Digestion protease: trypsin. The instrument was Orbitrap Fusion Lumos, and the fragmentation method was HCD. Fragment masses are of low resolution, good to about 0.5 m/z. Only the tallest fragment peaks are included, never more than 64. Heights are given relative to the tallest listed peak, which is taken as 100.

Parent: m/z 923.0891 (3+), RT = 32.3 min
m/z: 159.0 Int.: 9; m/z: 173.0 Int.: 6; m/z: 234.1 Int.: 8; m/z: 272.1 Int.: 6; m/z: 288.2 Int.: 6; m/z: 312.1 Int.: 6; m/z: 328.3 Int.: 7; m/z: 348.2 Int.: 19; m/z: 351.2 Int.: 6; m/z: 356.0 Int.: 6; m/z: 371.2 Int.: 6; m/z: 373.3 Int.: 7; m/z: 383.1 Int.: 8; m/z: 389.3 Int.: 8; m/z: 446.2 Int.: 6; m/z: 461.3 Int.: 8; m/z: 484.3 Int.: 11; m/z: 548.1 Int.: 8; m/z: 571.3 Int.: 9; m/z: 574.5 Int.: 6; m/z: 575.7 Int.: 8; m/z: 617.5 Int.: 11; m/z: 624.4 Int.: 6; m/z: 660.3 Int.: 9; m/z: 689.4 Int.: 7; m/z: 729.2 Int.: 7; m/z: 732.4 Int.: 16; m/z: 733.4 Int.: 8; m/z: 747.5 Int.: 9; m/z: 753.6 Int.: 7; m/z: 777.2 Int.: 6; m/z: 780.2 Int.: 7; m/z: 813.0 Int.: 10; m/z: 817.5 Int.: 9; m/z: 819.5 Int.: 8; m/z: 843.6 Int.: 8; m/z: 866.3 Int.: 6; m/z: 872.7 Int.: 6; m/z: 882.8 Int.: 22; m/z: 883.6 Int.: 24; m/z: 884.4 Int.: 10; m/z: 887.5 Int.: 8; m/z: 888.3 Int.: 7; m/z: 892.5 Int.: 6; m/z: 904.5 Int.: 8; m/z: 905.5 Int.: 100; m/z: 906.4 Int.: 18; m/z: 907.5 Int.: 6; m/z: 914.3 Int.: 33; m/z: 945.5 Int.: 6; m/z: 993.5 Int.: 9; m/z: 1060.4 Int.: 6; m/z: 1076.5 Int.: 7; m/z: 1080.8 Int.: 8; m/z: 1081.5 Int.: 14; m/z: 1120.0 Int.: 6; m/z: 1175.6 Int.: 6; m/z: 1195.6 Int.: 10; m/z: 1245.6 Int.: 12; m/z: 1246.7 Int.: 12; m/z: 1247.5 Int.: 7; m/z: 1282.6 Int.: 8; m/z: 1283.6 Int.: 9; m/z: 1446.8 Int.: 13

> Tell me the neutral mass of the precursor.
2766.245 Da, the result of (m/z minus 1.00728) times 3.

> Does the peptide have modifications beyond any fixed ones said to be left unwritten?
No.

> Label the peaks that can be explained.
- 159.0: imm. W
- 173.0: b2
- 234.1: y2
- 288.2: b3
- 348.2: y3
- 371.2: b4-H2O
- 389.3: b4
- 461.3: y4
- 484.3: b5-H2O
- 571.3: b6-H2O
- 574.5: y5
- 660.3: b7
- 732.4: y7
- 733.4: y7 13C
- 747.5: b8
- 819.5: y8
- 993.5: y10
- 1080.8: y11
- 1195.6: y12
- 1282.6: y13

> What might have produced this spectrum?
TADTISASGGSSTWYSDSSSSGTIINSK (0.99)

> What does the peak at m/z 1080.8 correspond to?
The peak at m/z 1080.8 is y11: the last 11 residues (SSSSGTIINSK), charge 1+.